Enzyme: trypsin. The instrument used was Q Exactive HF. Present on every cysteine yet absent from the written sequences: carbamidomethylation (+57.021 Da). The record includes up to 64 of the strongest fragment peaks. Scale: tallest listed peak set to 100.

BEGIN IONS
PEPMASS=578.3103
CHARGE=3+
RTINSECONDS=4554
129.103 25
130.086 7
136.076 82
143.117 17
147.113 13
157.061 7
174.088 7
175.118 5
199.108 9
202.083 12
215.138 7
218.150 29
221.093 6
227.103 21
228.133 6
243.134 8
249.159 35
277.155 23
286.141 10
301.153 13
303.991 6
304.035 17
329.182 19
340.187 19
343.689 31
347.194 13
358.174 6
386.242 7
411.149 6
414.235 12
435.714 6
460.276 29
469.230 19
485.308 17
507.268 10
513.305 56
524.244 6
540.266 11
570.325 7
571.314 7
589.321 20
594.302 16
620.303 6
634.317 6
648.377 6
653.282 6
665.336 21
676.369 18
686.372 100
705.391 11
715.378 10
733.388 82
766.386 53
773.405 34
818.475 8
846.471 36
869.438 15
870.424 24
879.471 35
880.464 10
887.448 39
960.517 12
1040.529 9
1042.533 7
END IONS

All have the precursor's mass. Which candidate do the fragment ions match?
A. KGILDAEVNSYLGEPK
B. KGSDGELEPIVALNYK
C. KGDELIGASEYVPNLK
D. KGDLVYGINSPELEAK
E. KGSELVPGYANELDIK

Candidate D: KGDLVYGINSPELEAK.

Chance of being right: 99%
Peak annotations:
mz,ion
147.113,y1
218.150,y2
347.194,y3
460.276,y4
589.321,y5
686.372,y6
343.689,y6++
773.405,y7
887.448,y8
301.153,b3
414.235,b4
513.305,b5
676.369,b6
733.388,b7
846.471,b8
960.517,b9
129.103,y1-H2O
130.086,y1-NH3
329.182,y3-H2O
571.314,y5-H2O
869.438,y8-H2O
870.424,y8-NH3
435.714,y8-NH3++
1040.529,y10-NH3
199.108,b4-NH3++
715.378,b7-H2O
386.242,a4
485.308,a5
705.391,a7
818.475,a8
174.088,internal-NS-CO
202.083,internal-NS
215.138,internal-EL-CO
221.093,internal-YG
227.103,internal-PE
228.133,internal-IN
243.134,internal-EL
286.141,internal-GDL
340.187,internal-PEL
469.230,internal-PELE
540.266,internal-PELEA
136.076,imm(Y)